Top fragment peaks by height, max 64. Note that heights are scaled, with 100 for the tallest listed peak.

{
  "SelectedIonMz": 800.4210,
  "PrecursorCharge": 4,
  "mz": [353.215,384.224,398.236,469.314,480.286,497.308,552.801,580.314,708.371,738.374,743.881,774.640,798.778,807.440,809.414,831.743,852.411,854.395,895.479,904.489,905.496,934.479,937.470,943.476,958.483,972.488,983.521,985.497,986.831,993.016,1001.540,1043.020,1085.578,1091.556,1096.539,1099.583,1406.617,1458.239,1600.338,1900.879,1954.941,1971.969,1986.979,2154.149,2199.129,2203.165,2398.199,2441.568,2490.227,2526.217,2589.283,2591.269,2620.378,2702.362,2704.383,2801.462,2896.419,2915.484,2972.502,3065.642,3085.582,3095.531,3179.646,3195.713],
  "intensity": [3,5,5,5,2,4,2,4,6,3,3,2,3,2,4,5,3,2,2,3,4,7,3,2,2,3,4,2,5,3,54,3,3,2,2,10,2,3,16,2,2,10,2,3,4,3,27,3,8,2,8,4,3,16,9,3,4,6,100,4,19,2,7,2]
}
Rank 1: LLGNVLVC[Cysteinyl]VLAHHFGKEFTPPVQAAYQK
Certainty: long shot
Alternative assignments: none
Peak annotations: 2972.50 = y26; 1001.54 = y9; 3085.58 = y27; 2702.36 = y23; 1099.58 = b19^2; 2589.28 = y22; 2490.23 = y21; 934.48 = y24^3; 708.37 = y6; 2915.48 = y25; 384.22 = LGNV internal; 469.31 = a5; 398.24 = b4; 809.41 = b14-H2O^2; 497.31 = b5; 905.50 = y8 iso1; 580.31 = y5; 904.49 = y8; 743.88 = y26^4; 972.49 = y25^3; 1458.24 = y25^2; 1085.58 = y10-NH3; 993.02 = y17^2; 2801.46 = y24; 807.44 = y7; 480.29 = b5-NH3

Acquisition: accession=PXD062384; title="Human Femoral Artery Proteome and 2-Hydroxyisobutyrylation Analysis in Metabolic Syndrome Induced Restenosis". Sample: Homo sapiens. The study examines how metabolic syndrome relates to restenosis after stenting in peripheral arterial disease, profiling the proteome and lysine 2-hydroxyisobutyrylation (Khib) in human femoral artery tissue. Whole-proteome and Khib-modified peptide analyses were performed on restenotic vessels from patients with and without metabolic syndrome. The peptides result from digestion with trypsin. Instrument | timsTOF Pro. Fragment m/z values are singly charged equivalents where a charge could be assigned, and as recorded otherwise.